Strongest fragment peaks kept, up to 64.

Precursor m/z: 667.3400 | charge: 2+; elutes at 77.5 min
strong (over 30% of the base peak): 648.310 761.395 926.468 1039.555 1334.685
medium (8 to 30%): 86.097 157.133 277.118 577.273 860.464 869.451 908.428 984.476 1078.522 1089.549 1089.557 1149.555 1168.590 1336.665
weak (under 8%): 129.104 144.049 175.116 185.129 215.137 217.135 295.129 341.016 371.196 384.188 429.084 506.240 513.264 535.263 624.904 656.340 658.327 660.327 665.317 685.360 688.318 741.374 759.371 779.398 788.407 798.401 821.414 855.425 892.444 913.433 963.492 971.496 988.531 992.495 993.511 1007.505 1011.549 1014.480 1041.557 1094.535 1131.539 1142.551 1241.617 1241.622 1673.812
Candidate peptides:
#1 ALADAAREAGLEF (confidence 99%)
Error: -1.4 ppm
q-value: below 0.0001
Observed mass: 1332.665 Da
Residues whose order the peaks leave open: A1-L2
Labelled peaks:
y2	295.129
y6	665.317
y7	821.414
y8	892.444
y9	963.492
y10	1078.522
y11	1149.555
b2	185.129
b4	371.196
b6	513.264
b8	798.401
b9	869.451
b10	926.468
b11	1039.555
b12	1168.590
y2-H2O	277.118
y11-H2O	1131.539
a2	157.133
precursor-H2O^2	658.327
immonium L/I	86.097

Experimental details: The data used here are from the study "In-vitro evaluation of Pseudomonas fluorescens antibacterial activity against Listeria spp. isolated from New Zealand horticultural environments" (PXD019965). Material from Pseudomonas fluorescens was analysed. Conditions of this sample: material: cells; medium: BHI broth; time: 24 h growth; extract: whole-cell lysate, tryptic digest. The digest was prepared with trypsin. Measured on TripleTOF 6600.